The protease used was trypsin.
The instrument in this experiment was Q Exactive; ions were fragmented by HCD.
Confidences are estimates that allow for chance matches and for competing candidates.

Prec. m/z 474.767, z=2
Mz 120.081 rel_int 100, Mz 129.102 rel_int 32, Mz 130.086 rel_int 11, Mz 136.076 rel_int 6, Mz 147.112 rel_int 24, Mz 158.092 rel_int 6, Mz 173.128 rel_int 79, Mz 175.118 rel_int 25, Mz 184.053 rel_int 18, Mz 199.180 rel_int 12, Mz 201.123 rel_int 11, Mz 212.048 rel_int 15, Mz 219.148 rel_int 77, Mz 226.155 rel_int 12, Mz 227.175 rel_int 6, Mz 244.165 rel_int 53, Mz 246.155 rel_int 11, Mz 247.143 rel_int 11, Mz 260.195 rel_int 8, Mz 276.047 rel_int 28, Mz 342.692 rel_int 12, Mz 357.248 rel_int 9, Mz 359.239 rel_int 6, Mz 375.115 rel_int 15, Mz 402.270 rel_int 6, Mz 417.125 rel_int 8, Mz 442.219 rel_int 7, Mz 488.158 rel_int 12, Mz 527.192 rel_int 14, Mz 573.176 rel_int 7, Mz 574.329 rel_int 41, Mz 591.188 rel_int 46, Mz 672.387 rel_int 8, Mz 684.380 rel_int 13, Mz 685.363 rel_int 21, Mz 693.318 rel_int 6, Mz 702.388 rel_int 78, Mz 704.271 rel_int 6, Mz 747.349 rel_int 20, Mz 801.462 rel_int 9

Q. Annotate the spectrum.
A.
175.118  y_1
246.155  y_2
359.239  y_3
574.329  y_5
702.388  y_6
801.462  y_7
247.143  b_2
158.092  y_1-NH3
684.380  y_6-H2O
342.692  y_6-H2O²⁺
685.363  b_6-H2O
219.148  a_2
120.081  imm F

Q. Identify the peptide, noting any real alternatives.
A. FVQTNLAR 0.99